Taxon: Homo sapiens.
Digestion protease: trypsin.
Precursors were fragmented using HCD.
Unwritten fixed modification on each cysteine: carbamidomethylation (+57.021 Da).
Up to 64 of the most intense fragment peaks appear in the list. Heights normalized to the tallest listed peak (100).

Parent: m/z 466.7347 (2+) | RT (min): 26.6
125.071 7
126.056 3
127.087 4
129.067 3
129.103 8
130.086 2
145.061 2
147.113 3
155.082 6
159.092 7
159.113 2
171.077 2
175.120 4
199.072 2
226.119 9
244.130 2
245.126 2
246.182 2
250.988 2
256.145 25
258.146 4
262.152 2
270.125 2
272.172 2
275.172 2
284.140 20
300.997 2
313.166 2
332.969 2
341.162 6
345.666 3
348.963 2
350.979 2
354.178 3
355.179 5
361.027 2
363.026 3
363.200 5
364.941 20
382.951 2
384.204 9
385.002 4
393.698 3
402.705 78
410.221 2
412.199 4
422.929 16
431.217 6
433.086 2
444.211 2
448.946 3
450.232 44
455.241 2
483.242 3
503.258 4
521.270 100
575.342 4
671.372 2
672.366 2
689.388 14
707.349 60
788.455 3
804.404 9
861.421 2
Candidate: AGPWASTSR (very high, 99%)
Precursor error: +3.9 ppm | Matched intensity: 76% | Bond coverage: 8 of 8 | Protein: Potassium/sodium hyperpolarization-activated cyclic nucleotide-gated channel 3 (HCN3, Q9P1Z3) | Measured neutral mass: 931.455 Da
Matched peaks: 127.087 is int(GP-CO) | 129.067 is b2 | 155.082 is int(GP) | 159.092 is Imm-W | 175.120 is y1 | 226.119 is b3 | 245.126 is y2-NH3 | 256.145 is int(PW-CO) | 262.152 is y2 | 284.140 is int(PW) | 341.162 is int(GPW) | 345.666 is y6-NH3++ | 354.178 is y6++ | 355.179 is int(PWA) | 363.200 is y3 | 384.204 is a4 | 393.698 is y7-H2O++ | 402.705 is y7++ | 412.199 is b4 | 431.217 is y8++ | 450.232 is y4 | 455.241 is a5 | 483.242 is b5 | 503.258 is y5-H2O | 521.270 is y5 | 707.349 is y6 | 804.404 is y7 | 861.421 is y8